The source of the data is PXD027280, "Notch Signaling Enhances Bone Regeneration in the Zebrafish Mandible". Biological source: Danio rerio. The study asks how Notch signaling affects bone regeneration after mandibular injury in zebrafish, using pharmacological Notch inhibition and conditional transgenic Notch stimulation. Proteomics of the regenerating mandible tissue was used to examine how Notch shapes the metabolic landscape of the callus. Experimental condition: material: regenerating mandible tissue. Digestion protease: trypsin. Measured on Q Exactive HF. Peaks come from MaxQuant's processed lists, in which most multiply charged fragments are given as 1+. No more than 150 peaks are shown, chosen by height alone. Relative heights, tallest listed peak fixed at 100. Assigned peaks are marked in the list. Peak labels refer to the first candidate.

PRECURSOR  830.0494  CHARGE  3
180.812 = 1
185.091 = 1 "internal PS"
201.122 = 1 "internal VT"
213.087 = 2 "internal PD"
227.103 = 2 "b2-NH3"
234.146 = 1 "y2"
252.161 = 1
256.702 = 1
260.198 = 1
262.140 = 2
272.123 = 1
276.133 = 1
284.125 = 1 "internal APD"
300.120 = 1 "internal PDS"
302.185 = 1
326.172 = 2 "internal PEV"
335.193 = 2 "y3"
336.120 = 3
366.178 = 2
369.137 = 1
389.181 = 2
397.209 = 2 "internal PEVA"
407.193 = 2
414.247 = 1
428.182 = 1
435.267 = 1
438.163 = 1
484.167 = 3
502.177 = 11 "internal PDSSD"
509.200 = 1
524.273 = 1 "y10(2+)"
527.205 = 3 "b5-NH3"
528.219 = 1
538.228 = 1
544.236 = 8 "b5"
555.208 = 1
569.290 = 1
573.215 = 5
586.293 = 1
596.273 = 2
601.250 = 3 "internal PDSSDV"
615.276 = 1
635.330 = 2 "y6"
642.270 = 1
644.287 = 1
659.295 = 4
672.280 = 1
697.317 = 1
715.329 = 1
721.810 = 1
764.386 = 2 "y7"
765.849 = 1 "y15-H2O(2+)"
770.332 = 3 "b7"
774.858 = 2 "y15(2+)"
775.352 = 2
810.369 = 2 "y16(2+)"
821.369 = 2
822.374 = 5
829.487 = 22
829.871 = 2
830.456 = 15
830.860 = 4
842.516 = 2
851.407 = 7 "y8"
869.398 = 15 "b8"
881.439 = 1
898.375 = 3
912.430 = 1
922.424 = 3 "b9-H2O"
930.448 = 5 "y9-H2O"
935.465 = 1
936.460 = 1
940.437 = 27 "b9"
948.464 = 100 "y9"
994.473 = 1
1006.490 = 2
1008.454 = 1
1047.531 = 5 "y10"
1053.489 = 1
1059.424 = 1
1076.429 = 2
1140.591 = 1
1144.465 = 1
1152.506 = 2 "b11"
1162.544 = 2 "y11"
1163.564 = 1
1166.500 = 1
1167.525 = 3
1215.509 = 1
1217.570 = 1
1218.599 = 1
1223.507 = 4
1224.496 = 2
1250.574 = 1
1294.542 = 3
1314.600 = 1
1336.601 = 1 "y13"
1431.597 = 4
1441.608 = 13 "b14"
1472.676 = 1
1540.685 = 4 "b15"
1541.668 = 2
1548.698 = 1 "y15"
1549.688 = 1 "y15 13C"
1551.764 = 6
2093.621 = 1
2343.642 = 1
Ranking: {"KDDGQPEVAPDSSDVPSENSVTSK": "99%"}
PTMs: none; Monoisotopic mass: 2487.1249 Da; Error: +0.6 ppm; Cleavages seen: 13 of 23; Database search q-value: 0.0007